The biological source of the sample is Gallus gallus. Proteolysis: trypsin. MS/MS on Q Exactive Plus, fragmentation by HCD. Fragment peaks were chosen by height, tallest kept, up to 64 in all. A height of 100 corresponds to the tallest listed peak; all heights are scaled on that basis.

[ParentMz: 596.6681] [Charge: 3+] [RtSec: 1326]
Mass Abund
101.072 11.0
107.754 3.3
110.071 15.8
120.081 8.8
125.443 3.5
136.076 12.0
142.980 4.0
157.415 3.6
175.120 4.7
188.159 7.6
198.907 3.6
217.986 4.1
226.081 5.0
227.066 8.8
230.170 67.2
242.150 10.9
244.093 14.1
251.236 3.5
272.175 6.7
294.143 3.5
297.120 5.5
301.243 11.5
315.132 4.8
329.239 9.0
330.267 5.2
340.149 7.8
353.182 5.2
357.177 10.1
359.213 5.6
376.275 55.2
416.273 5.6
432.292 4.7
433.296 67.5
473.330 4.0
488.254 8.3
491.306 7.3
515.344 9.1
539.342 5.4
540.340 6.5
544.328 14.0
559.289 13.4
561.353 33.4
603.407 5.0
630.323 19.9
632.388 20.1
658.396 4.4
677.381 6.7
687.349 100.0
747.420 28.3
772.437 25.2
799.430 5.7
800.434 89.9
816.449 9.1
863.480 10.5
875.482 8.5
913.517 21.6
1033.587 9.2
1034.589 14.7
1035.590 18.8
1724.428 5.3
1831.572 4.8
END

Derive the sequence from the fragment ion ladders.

The uncharged mass of the precursor at m/z 596.6681 (3+) is 1786.982 Da.

Reading from the C-terminal end, the y series starts at water plus a proton (19.018):
y1 376.275: +357.257 = K(+229.16)
y2 433.296: +57.021 = G
y3 561.353: +128.057 = Q
y4 632.388: +71.035 = A
y5 747.420: +115.032 = D
y6 875.482: +128.062 = Q
Final y -> MH+: 912.51 = a gap, left open

b ions in order from the N-terminus, measured from a proton (1.007):
b1 359.213: +358.206 = E with the terminal +229.16
b2 488.254: +129.041 = E
b3 559.289: +71.035 = A
b4 630.323: +71.034 = A
b5 687.349: +57.026 = G
b6 800.434: +113.085 = L/I
b7 913.517: +113.083 = L/I

Answer: the peptide is [+229.1629]-EEAAGLLQDAQGK[+229.1629], with calculated mass 1786.983 Da. The mass differences alone cannot distinguish L from I.

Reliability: 0.99
Annotated peaks: 101.072 (immonium Q) | 230.170 (tag ion) | 242.150 (internal LQ) | 244.093 (internal QD) | 357.177 (internal LQD) | 359.213 (b1) | 376.275 (y1) | 416.273 (y2-NH3) | 433.296 (y2) | 488.254 (b2) | 544.328 (y3-NH3) | 559.289 (b3) | 561.353 (y3) | 630.323 (b4) | 632.388 (y4) | 687.349 (b5) | 747.420 (y5) | 772.437 (a6) | 800.434 (b6) | 875.482 (y6) | 913.517 (b7)